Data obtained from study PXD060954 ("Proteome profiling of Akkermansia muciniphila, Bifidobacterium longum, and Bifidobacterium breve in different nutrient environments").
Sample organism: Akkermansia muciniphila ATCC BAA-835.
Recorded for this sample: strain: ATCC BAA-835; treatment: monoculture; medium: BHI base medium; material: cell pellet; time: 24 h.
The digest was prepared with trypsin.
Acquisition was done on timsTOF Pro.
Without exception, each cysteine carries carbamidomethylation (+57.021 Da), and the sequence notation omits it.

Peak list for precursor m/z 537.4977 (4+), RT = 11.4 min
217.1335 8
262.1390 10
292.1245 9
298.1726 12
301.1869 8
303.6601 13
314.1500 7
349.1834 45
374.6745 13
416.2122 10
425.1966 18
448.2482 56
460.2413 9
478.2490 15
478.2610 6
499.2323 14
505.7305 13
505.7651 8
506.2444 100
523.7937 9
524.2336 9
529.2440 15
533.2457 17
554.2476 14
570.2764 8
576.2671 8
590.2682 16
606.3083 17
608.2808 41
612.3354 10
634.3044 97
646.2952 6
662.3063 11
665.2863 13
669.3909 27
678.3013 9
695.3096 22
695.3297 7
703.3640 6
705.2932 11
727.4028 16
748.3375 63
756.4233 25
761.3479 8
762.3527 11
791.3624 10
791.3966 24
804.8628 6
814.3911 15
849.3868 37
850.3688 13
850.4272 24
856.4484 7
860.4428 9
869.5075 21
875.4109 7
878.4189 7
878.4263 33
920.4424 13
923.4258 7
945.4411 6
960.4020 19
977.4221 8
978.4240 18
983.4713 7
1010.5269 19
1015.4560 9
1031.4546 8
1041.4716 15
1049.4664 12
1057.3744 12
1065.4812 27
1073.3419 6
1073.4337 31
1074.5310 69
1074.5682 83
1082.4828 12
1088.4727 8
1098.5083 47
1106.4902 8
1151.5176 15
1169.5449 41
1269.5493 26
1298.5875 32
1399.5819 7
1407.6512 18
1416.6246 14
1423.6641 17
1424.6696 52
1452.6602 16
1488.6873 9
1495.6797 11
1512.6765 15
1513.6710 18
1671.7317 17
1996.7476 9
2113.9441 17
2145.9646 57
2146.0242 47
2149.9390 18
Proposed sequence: DRPHQPFYGAETAS(-18.01)CVSSR
Conf.: 40%
Other possibilities: DRPHQPFYGAET(-18.01)ASCVSSR (20%); other (40%)
The fragments leave the site open.
Fragment ions (best match):
y3: 349.1834
y7^2: 374.6745
y8^2: 425.1966
y4: 448.2482
a4: 478.2490
b4: 506.2444
prec-17^4: 533.2457
b10-18^2: 576.2671
y5-18: 590.2682
a5: 606.3083
y5: 608.2808
b5: 634.3044
y7: 748.3375
b14-18^2: 761.3479
y8: 849.3868
b15^2: 850.3688
a7: 850.4272
b7: 878.4263
y9: 978.4240
y10-18: 1031.4546
y10: 1049.4664
y11-18: 1088.4727
b9: 1098.5083
y11: 1106.4902
b10: 1169.5449
y12: 1269.5493
b11: 1298.5875
y13-17: 1399.5819
y13: 1416.6246
b13-18: 1452.6602
y14: 1513.6710